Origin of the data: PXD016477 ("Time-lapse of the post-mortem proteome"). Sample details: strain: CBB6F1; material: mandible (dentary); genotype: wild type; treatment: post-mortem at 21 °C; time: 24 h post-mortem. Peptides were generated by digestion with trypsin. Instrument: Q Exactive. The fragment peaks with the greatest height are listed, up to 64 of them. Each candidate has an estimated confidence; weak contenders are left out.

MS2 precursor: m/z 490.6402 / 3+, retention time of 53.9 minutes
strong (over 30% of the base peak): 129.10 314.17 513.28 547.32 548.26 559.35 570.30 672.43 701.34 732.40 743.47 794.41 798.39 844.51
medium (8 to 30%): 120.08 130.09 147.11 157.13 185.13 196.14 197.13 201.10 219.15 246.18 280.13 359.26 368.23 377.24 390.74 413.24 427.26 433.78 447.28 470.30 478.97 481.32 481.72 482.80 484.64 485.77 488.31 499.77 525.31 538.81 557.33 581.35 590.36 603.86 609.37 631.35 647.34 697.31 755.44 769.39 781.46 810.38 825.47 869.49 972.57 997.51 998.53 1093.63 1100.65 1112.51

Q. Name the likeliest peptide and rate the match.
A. QIKKQTALAELVK
Assignment confidence: 99%
Next best: -

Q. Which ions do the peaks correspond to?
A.
  672.43 y_6
  559.35 y_5
  743.47 y_7
  547.32 b_10-18^2
  844.51 y_8
  314.17 int. LAE
  129.10 y_1-18
  1093.63 b_10-18
  603.86 b_11-18^2
  484.64 precursor-18^3
  482.80 b_9-18^2
  488.31 y_4
  147.11 y_1
  609.37 b_5-17
  781.46 b_7-17
  390.74 b_7-18^2
  130.09 y_1-17
  359.26 y_3
  246.18 y_2
  427.26 int. LAEL
  481.32 b_4-17
  413.24 int. AELV
  157.13 int. AL-28
  972.57 y_9
  185.13 int. AL
  447.28 b_8-18^2

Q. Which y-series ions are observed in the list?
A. y1, y2, y3, y4, y5, y6, y7, y8 and y9.

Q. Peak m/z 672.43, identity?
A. The identity of the m/z 672.43 peak is y_6: the last 6 residues (LAELVK), charge 1+.

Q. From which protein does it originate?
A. Albumin (Alb, P07724), residues 546 to 558.